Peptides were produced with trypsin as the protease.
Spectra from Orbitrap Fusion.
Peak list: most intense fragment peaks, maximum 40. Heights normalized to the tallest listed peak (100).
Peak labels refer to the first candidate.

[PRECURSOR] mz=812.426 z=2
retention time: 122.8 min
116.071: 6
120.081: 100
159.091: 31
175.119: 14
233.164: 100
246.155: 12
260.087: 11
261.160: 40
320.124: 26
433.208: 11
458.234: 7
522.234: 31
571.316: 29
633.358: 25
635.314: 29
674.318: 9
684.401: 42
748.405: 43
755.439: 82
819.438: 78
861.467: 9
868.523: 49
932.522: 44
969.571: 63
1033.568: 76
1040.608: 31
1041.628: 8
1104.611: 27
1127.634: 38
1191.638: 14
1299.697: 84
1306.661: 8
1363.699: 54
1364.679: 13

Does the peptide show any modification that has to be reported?
Yes, the peptide has oxidation on M12.

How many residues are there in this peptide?
It contains 15 residues.

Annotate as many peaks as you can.
175.119 (y1), 246.155 (y2), 522.234 (y4), 635.314 (y5), 748.405 (y6), 819.438 (y7), 932.522 (y8), 1033.568 (y9), 1104.611 (y10), 1191.638 (y11), 1306.661 (y12), 1363.699 (y13), 261.160 (b2), 433.208 (b4), 458.234 (y4-CH4SO), 571.316 (y5-CH4SO), 684.401 (y6-CH4SO), 755.439 (y7-CH4SO), 868.523 (y8-CH4SO), 969.571 (y9-CH4SO), 1040.608 (y10-CH4SO), 1127.634 (y11-CH4SO), 1299.697 (y13-CH4SO), 674.318 (b7-H2O), 233.164 (a2), 260.087 (internal GDS), 320.124 (internal FGD), 120.081 (immonium F)

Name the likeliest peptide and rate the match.
LFGDSATLALIM(+15.99)EAR - 0.99

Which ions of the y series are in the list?
y1, y2, y4, y5, y6, y7, y8, y9, y10, y11, y12 and y13.